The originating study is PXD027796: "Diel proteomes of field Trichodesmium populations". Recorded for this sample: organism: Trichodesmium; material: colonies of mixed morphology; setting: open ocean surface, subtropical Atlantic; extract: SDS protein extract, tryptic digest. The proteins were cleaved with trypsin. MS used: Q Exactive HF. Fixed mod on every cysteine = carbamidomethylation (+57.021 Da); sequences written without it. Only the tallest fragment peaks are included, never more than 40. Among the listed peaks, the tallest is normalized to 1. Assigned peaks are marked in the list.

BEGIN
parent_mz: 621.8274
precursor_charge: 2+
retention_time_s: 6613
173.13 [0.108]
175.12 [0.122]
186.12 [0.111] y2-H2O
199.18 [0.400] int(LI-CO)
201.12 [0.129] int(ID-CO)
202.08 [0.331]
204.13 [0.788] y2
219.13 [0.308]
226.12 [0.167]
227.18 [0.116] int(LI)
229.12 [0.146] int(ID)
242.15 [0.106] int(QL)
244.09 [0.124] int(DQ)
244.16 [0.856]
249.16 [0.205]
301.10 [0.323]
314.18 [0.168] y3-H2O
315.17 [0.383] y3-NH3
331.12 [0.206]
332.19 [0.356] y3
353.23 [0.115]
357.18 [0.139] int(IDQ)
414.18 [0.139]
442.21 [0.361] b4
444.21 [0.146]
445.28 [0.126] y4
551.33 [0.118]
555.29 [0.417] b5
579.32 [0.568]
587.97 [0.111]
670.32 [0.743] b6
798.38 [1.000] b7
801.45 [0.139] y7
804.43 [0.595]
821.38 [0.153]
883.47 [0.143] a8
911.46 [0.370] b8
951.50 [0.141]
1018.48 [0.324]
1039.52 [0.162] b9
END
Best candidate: MQS(-h2o)LIDQLQGK, probability 75%
Neutral mass: 1241.640 Da